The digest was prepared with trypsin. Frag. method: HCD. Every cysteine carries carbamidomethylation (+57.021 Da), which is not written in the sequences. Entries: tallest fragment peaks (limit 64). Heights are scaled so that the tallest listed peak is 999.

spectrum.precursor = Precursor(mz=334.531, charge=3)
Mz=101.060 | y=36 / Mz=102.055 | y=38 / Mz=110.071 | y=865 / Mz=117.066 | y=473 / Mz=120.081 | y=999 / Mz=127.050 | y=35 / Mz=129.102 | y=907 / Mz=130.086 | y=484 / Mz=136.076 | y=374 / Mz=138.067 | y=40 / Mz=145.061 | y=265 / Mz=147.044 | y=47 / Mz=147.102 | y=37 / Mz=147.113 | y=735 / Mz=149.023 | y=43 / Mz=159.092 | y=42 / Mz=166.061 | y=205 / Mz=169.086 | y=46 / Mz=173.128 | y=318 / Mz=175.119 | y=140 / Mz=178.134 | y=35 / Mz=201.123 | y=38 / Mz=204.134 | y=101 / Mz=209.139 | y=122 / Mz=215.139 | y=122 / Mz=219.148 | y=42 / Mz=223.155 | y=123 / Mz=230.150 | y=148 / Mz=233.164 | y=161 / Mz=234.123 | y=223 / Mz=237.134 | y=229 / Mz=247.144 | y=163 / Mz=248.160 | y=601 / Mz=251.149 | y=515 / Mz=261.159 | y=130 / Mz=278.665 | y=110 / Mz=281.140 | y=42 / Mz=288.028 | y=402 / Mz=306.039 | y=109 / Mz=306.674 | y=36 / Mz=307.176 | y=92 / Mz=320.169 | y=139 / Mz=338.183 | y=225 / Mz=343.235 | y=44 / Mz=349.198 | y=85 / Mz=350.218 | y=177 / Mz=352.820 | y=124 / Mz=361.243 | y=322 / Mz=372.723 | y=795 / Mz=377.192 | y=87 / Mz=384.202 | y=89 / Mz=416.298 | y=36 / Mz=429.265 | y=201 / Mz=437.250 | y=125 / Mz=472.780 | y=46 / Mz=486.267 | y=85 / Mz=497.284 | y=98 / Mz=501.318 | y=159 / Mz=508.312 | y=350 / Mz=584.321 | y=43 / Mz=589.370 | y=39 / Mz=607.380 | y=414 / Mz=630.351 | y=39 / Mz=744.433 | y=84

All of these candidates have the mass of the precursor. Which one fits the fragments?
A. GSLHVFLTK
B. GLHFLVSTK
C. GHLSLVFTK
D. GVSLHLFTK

Which one? A, GSLHVFLTK. The number of matched b and y ions is 10 for A, 3 for B, 4 for C and 4 for D.

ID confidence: 99%
Fragment matches: 147.11 (y1), 248.16 (y2), 361.24 (y3), 508.31 (y4), 607.38 (y5), 744.43 (y6), 372.72 (y6++), 429.27 (y7++), 472.78 (y8++), 145.06 (b2), 129.10 (y1-H2O), 130.09 (y1-NH3), 343.24 (y3-H2O), 589.37 (y5-H2O), 127.05 (b2-H2O), 377.19 (b4-H2O), 117.07 (a2), 230.15 (a3), 173.13 (SL-CO internal), 201.12 (SL internal), 209.14 (HV-CO internal), 215.14 (LT internal), 219.15 (VF-CO internal), 223.16 (LH-CO internal), 233.16 (FL-CO internal), 237.13 (HV internal), 247.14 (VF internal), 251.15 (LH internal), 261.16 (FL internal), 320.17 (SLH-H2O internal), 338.18 (SLH internal), 350.22 (LHV internal), 384.20 (HVF internal), 437.25 (SLHV internal), 497.28 (LHVF internal), 110.07 (H immonium), 120.08 (F immonium)